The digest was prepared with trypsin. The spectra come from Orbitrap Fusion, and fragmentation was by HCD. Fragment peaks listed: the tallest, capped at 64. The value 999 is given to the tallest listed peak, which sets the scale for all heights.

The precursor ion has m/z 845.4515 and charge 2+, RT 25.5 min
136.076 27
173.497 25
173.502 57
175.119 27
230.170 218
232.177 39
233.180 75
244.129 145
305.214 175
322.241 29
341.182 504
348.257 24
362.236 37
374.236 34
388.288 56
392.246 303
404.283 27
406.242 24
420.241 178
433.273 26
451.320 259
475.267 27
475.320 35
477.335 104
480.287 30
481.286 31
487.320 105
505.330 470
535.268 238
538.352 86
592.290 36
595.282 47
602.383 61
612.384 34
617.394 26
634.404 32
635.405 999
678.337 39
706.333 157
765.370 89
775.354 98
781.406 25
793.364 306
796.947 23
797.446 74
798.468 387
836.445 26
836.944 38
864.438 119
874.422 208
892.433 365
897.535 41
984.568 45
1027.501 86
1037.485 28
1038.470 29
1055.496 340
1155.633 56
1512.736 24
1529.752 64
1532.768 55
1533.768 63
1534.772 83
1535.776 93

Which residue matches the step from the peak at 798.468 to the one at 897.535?
Observed difference: 99.067. Matching residue: valine (V). Residue mass: 99.068.

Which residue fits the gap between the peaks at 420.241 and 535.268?
They sit 115.027 apart, and that matches aspartate (D) (residue mass 115.027).

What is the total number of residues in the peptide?
Length: 10 residues.

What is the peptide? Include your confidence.
[TMTpro]-DDGNSVYPSK[TMTpro] (high, 99%)

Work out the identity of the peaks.
- y1, 451.320
- y2, 538.352
- y3, 635.405
- y4, 798.468
- y5, 897.535
- y6, 984.568
- y8, 1155.633
- b1, 420.241
- b2, 535.268
- b3, 592.290
- b4, 706.333
- b5, 793.364
- b6, 892.433
- b7, 1055.496
- y3-H2O, 617.394
- b5-H2O, 775.354
- b6-H2O, 874.422
- b7-H2O, 1037.485
- b7-NH3, 1038.470
- a1, 392.246
- a4, 678.337
- a5, 765.370
- a6, 864.438
- a7, 1027.501
- prec-H2O++, 836.445
- prec-NH3++, 836.944
- Imm-Y, 136.076
- cleaved tag, 305.214

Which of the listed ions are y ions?
y1, y2, y3, y4, y5, y6 and y8.

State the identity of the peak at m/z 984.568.
You are looking at y6 at m/z 984.568, which corresponds to the last 6 residues (SVYPSK), charge 1+.

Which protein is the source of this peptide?
Potassium/sodium hyperpolarization-activated cyclic nucleotide-gated channel 1 (Hcn1, Q9JKB0), residues 15 to 24.